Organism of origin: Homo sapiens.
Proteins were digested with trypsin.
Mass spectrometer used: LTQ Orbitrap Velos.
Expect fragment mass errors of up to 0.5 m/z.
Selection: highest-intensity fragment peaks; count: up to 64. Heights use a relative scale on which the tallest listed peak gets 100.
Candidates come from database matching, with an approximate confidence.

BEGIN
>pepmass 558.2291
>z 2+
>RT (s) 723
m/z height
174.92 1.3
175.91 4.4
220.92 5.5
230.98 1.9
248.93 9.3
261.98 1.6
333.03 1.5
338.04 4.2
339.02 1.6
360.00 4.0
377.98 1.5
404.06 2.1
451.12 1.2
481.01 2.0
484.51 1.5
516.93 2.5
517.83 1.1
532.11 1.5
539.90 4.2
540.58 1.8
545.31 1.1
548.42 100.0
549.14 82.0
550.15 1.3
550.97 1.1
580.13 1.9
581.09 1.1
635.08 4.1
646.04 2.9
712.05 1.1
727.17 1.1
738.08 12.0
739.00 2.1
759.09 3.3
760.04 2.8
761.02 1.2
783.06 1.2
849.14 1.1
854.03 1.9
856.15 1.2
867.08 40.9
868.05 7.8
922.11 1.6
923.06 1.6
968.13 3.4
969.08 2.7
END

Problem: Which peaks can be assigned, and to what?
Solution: 404.06 is y4 | 635.08 is y6 +CQ | 738.08 is y7 +C | 867.08 is y8 +E | 968.13 is y9 +T | 248.93 is b2 +FT | 360.00 is b3-H2O | 220.92 is a2 | 549.14 is p-H2O^2 | 739.00 is y7 13C | 868.05 is y8 13C

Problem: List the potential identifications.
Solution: FTECCQAADK (99%)